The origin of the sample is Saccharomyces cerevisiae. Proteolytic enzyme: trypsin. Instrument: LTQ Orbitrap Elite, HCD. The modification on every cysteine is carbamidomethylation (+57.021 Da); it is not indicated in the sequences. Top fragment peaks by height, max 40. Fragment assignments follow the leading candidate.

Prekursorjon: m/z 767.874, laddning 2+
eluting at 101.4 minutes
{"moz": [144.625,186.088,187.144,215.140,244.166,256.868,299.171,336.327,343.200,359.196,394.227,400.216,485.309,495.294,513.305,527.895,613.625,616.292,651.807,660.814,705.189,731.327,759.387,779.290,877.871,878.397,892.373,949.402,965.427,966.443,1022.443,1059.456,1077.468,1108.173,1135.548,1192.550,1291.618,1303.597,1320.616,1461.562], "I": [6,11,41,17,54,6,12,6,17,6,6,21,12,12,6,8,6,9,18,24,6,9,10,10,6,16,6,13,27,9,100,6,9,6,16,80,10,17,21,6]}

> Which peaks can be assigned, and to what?
y2 +PK 244.17
y3 +D 359.20
y5 +QE 616.29
y6 +D 731.33
y7 +F 878.40
y8 +S 965.43
y9 +G 1022.44
y10 +L 1135.55
y11 +G 1192.55
y12 +Q 1320.62
y12(2+) 660.81
b2 +TL 215.14
b3 +Q 343.20
b4 +G 400.22
b5 +L 513.31
y12-NH3 1303.60
y12-H2O(2+) 651.81
b5-H2O 495.29
a2 187.14
a5 485.31
int QG 186.09
int LQG 299.17

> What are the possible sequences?
TLQGLGSFDQEDPK (almost certain, 99%)

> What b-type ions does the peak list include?
b2, b3, b4 and b5.